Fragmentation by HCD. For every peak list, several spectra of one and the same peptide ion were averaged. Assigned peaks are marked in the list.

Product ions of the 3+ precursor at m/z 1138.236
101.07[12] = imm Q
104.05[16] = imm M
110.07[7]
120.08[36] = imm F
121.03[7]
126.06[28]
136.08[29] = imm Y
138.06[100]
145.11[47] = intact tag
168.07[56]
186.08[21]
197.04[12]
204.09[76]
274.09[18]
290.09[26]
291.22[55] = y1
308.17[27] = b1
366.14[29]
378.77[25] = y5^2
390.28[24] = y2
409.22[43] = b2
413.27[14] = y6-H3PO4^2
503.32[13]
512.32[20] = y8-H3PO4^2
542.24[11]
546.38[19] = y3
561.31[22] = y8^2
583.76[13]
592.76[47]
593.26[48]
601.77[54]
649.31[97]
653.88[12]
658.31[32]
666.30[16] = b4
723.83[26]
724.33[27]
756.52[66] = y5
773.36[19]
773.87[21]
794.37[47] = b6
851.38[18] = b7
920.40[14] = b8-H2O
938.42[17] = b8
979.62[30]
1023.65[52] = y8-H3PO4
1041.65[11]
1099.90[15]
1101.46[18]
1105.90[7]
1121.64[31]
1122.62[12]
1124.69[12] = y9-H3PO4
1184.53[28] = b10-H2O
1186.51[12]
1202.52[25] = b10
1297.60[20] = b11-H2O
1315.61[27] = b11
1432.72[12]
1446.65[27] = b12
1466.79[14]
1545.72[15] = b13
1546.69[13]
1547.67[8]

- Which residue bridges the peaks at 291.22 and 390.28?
  The gap is 99.06, which matches valine (V), residue mass 99.07.

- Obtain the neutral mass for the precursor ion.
  3411.686 Da. Working: subtract the proton mass 1.00728 from the m/z, then multiply by 3.

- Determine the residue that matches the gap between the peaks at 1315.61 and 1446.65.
  Gap of 131.04 observed, consistent with residue mass 131.04 for methionine (M).

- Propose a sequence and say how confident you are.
  - [+144.1021]-YTPC[+57.0215]GAGSYTIMVLFADQATPTS[+79.9663]PIRVK[+144.1021] (confidence 98%)

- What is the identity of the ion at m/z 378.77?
  Assignment for m/z 378.77: y5^2, i.e. the last 5 residues (PIRVK), charge 2+.